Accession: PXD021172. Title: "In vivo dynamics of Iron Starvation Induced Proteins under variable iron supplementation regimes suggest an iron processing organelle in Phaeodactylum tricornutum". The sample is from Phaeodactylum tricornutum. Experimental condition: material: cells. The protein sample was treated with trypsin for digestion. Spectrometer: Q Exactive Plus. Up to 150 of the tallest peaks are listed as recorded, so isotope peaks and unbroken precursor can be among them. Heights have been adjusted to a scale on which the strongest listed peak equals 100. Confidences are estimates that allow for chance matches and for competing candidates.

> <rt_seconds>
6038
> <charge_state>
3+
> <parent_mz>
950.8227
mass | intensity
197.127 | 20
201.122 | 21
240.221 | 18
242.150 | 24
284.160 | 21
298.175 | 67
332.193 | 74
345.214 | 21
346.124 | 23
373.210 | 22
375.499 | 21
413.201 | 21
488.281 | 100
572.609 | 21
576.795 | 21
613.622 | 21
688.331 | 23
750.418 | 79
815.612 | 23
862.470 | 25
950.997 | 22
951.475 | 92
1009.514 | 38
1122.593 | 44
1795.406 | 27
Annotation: 332.193 (y3 +GQK), 488.281 (y5 +GV), 750.418 (y7 +YV), 1009.514 (y9 +C[Carbamidomethyl]V), 1122.593 (y10 +I), 373.210 (b4), 284.160 (b3-H2O), 345.214 (a4), 201.122 (internal-SI), 346.124 (internal-TED)
Interpretation: TSIAVDTIINQQTEDVIC[Carbamidomethyl]VYVGVGQK
Confidence: 60%
Observed mass: 2849.446 Da